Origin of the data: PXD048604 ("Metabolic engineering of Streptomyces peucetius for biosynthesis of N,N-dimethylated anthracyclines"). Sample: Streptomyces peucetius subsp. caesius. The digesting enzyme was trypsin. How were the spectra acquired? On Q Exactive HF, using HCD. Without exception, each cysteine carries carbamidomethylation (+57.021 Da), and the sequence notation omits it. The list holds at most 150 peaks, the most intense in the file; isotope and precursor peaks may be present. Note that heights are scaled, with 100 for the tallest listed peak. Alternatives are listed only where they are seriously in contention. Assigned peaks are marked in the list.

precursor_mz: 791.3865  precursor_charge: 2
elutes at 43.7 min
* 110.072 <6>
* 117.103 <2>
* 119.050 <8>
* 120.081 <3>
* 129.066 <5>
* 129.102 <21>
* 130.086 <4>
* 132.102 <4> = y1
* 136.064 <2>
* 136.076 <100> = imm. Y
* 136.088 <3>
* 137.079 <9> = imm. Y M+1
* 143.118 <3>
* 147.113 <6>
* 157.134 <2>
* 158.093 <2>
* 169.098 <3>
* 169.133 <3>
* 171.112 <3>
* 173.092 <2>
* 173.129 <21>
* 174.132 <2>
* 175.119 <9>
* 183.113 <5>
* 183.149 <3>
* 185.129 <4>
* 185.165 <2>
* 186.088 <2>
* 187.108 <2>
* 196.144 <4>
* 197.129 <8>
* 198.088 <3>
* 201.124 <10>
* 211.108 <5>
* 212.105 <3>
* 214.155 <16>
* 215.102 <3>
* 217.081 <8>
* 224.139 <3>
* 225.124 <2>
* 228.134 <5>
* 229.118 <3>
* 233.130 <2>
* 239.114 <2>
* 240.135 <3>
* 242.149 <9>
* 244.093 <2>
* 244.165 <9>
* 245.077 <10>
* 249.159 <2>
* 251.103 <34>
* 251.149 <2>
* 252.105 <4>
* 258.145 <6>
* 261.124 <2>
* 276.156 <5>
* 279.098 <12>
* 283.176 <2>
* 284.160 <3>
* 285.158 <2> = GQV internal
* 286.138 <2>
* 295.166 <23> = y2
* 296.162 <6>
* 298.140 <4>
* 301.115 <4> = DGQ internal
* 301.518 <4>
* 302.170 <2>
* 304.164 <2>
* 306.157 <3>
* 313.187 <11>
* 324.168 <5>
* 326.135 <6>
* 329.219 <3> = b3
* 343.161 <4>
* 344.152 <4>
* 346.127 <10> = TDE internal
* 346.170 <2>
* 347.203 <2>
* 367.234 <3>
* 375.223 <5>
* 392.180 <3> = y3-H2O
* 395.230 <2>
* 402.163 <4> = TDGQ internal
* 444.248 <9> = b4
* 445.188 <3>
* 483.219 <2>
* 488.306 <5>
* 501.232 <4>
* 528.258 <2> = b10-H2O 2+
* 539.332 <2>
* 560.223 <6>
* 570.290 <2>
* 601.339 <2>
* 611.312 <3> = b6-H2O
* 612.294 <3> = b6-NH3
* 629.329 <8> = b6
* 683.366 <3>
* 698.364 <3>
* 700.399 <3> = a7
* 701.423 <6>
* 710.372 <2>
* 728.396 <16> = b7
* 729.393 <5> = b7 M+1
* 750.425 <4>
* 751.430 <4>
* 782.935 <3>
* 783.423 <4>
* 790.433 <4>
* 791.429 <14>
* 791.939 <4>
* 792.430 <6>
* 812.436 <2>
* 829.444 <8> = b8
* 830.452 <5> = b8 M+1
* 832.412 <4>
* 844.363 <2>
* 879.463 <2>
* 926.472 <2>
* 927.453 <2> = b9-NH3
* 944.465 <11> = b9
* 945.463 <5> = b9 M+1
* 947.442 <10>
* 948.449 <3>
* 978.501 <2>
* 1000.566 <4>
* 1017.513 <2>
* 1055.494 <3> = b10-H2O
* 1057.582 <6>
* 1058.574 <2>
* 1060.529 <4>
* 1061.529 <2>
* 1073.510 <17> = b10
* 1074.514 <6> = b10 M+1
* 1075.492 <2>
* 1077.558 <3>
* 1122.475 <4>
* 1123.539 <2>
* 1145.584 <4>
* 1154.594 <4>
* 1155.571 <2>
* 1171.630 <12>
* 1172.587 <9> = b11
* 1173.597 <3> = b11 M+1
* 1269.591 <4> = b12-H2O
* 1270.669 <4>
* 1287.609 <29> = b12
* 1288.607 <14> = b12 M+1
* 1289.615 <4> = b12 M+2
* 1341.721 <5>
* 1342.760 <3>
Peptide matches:
* KVTDGQVTDEVDYL (very high, 99%)
Elemental formula: C68H108N16O27
Theoretical neutral mass: 1580.7570 Da
Precursor error: +0.9 ppm
Cleavages seen: 10 of 13
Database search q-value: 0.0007
Protein: DNA-directed RNA polymerase subunit beta (rpoB, A0ABY6IC83)
Protein's organism: Streptomyces peucetius
Observed mass: 1580.758 Da
Specificity: one end was not made by the enzyme